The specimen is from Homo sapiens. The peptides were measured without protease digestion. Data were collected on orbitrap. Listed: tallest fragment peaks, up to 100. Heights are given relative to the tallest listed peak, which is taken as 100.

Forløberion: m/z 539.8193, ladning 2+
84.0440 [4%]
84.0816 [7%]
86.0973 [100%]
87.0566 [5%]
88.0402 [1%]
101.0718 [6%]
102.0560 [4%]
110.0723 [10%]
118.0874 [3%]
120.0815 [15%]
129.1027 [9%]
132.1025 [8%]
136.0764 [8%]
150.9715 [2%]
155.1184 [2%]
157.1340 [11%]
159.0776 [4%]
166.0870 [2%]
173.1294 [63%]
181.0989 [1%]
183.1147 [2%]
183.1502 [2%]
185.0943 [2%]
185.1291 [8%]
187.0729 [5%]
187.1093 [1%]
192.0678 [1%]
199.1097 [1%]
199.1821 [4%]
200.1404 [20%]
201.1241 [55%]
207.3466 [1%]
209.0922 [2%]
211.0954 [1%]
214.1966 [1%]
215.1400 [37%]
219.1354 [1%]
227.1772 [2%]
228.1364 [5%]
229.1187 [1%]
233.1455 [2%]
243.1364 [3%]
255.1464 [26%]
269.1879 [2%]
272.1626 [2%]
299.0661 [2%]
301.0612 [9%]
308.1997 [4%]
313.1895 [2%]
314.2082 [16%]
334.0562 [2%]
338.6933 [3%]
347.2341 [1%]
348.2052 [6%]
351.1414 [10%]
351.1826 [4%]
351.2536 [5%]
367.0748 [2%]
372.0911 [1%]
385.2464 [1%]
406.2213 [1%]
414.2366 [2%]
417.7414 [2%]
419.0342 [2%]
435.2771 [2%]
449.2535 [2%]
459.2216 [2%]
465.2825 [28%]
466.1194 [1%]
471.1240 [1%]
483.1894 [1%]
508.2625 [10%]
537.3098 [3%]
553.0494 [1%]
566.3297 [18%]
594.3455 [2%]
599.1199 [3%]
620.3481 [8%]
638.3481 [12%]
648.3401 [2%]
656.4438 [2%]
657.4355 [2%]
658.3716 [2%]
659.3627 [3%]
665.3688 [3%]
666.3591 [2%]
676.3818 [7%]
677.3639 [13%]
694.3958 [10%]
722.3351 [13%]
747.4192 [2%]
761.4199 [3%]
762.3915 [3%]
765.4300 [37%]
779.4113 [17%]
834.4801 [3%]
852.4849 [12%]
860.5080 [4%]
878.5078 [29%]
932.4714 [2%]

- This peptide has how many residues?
  10 amino acid residues.

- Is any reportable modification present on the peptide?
  Nope.

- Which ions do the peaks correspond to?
  118.0874 y1 | 255.1464 y2 | 465.2825 y4 | 566.3297 y5 | 694.3958 y6 | 765.4300 y7 | 878.5078 y8 | 201.1241 b2 | 314.2082 b3 | 385.2464 b4 | 676.3818 y6-H2O | 677.3639 y6-NH3 | 338.6933 y6-H2O++ | 747.4192 y7-H2O | 860.5080 y8-H2O | 183.1147 b2-H2O | 173.1294 a2 | 157.1340 int LA-CO | 181.0989 int TP-H2O | 185.1291 int LA | 199.1097 int TP | 199.1821 int LL-CO | 227.1772 int LL | 313.1895 int LAQ | 348.2052 int PLH | 414.2366 int LAQT | 449.2535 int TPLH | 84.0440 imm(Q-NH3) | 86.0973 imm(L/I) | 101.0718 imm(Q) | 110.0723 imm(H)

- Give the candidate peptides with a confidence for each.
  #1 SLLAQTPLHV (prob. 0.99)

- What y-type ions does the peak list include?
  y1, y2, y4, y5, y6, y7 and y8.